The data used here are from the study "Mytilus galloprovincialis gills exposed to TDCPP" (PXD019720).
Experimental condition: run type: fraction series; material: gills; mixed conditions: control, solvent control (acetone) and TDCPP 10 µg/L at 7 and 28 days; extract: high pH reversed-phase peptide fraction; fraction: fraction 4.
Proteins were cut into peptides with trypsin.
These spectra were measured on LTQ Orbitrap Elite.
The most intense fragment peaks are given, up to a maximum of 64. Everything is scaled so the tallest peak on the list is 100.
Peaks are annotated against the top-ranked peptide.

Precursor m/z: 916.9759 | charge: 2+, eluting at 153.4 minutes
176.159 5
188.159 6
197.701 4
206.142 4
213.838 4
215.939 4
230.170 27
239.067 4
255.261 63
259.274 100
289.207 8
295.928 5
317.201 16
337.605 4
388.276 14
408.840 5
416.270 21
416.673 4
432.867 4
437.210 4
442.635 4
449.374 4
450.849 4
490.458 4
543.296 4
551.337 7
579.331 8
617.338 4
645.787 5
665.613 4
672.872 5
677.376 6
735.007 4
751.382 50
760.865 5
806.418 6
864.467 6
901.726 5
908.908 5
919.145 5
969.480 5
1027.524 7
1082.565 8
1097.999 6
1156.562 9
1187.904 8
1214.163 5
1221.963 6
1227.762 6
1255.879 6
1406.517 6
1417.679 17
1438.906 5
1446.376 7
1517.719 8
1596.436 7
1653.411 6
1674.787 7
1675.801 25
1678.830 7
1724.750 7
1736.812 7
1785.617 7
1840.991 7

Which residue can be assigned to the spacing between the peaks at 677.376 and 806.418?
A gap of 129.042 fits glutamate (E), residue mass 129.043.

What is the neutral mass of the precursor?
Result 1831.937 Da; calc: (m/z − 1.00728) × 2.

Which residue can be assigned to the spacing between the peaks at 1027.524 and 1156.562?
Gap of 129.038 observed, consistent with residue mass 129.043 for glutamate (E).

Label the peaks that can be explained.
[(677.376, "y3 +K(+229.16)DW"), (806.418, "y4 +E"), (969.480, "y5 +Y"), (1082.565, "y6 +I"), (1417.679, "y9 +YGD"), (317.201, "b1 +(+229.16)-S"), (416.270, "b2 +V"), (579.331, "b3 +Y"), (751.382, "b5 +GD"), (864.467, "b6 +I"), (1027.524, "b7 +Y"), (1156.562, "b8 +E"), (289.207, "a1"), (388.276, "a2"), (551.337, "a3"), (230.170, "tag ion")]

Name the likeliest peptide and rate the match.
(+229.16)-SVYGDIYEK(+229.16)DW
Probability: 99%

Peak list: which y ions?
y3, y4, y5, y6 and y9.